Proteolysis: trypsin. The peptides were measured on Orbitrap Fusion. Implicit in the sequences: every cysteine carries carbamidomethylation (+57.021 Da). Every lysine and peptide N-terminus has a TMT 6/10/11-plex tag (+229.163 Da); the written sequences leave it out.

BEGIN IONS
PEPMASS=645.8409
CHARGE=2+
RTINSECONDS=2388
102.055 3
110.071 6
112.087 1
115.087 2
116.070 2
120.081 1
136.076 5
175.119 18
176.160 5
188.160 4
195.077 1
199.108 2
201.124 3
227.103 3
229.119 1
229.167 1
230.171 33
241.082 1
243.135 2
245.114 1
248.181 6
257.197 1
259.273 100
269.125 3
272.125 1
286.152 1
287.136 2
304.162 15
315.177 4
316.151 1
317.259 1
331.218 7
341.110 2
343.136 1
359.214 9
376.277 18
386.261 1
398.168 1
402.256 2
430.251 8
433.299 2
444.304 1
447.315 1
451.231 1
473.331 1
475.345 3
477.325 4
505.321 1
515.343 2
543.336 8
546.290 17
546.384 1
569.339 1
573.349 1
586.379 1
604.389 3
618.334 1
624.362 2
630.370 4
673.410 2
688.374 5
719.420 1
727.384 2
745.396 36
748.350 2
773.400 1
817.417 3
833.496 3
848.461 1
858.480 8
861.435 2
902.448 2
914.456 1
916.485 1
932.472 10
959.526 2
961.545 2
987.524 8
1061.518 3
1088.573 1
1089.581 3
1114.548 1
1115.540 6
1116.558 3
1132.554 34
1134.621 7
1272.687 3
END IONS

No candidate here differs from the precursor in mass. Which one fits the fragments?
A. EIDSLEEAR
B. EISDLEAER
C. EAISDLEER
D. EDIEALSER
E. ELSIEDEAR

C.

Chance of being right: 0.99
Fragment assignments: 745.396 -> b5, 230.171 -> cleaved tag, 175.119 -> y1, 546.290 -> y4, 304.162 -> y2, 932.472 -> y8, 359.214 -> b1, 430.251 -> b2, 858.480 -> b6, 543.336 -> b3, 987.524 -> b7, 331.218 -> a1, 630.370 -> b4, 102.055 -> E immonium, 1116.558 -> b8, 748.350 -> y6, 402.256 -> a2, 959.526 -> a7, 861.435 -> y7, 287.136 -> y2-17, 727.384 -> b5-18, 515.343 -> a3, 112.087 -> R-17 immonium, 914.456 -> y8-18, 316.151 -> int. ISD, 1088.573 -> a8, 286.152 -> y2-18
Another precursor seems to contribute: TLEDEVK/2 at m/z 646.38, with 376.277 -> y1, 444.304 -> b2, 475.345 -> y2, 573.349 -> b3, 604.389 -> y3, 688.374 -> b4, 719.420 -> y4, 817.417 -> b5, 848.461 -> y5, 916.485 -> b6, 961.545 -> y6